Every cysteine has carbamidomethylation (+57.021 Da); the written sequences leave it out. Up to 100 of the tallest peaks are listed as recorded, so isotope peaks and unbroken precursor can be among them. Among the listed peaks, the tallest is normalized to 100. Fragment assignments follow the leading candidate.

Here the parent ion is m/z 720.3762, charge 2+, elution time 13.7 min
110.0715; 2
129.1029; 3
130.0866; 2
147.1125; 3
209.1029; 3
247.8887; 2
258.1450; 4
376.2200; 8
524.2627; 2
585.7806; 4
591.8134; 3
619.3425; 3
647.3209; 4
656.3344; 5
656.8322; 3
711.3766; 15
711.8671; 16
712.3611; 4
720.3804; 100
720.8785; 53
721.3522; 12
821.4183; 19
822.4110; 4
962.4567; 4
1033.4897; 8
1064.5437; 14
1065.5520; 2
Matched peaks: 147.1125 (y1 +K), 376.2200 (y3 +TQ), 619.3425 (y5 +KD), 585.7806 (y10++), 821.4183 (b7), 1064.5437 (b9 +KD), 647.3209 (b11++ +TQ), 129.1029 (y1-H2O), 130.0866 (y1-NH3), 258.1450 (y2-NH3), 524.2627 (b9-NH3++), 711.3766 (parent-H2O++), 711.8671 (parent-NH3++), 720.3804 (parent++), 720.8785 (parent++ 13C), 1065.5520 (b9 13C)
Ranking:
1. RLFSTTDKDTQK - high, 90%
Molecular formula: C61H102N18O22; Bond coverage: 4 of 11; Organism: Frankia alni; Measured neutral mass: 1438.738 Da; Order taken from the database: R1-L2, F3-D7, K8-D9, T10-Q11

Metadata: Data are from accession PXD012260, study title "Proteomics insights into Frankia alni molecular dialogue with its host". The sample under study is from Frankia alni ACN14a. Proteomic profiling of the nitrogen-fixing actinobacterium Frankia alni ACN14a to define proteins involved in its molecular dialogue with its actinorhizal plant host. Sample details: strain: ACN14a. Protease used: trypsin. Recorded on Q Exactive.